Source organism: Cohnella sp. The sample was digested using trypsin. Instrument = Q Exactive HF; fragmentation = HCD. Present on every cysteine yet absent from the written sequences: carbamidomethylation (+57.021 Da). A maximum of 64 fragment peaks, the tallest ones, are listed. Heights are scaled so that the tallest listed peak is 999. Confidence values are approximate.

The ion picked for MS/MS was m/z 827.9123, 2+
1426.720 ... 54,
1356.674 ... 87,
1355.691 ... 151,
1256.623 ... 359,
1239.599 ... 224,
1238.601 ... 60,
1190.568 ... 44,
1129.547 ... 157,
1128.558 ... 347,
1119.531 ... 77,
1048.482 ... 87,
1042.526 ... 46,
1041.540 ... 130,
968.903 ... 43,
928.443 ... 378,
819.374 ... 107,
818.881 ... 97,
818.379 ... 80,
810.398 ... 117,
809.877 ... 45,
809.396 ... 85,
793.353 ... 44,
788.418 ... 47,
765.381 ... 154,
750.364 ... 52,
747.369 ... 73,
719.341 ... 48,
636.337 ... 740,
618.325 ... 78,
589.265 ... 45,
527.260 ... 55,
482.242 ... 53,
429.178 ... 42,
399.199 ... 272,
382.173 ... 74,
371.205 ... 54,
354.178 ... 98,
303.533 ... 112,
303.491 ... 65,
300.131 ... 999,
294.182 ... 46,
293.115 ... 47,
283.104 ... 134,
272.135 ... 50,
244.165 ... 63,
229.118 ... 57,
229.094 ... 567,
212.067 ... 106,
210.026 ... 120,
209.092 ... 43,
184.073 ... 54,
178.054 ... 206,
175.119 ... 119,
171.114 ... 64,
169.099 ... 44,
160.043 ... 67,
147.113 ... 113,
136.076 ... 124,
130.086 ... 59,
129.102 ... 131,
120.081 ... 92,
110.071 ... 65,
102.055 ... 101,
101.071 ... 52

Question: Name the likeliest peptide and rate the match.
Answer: NNAVQSIYEPGSTFK
How sure: 0.99
Alternative assignments: none

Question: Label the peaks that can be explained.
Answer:
101.071 Imm-Q
102.055 Imm-E
120.081 Imm-F
129.102 y1-18
130.086 y1-17
136.076 Imm-Y
147.113 y1
171.114 internal AV
212.067 b2-17
229.094 b2
272.135 a3
283.104 b3-17
293.115 internal YE
294.182 y2
300.131 b3
371.205 a4
382.173 b4-17
399.199 b4
527.260 b5
618.325 y6-18
636.337 y6
747.369 y7-18
765.381 y7
928.443 y8
1128.558 y10
1238.601 y11-18
1239.599 y11-17
1256.623 y11
1355.691 y12
1426.720 y13

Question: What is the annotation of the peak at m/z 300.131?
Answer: Assignment for m/z 300.131: b3, i.e. the first 3 residues (NNA), charge 1+.

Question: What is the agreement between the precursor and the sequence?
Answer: The m/z should be 827.9072 in theory, so the error is +6.2 ppm.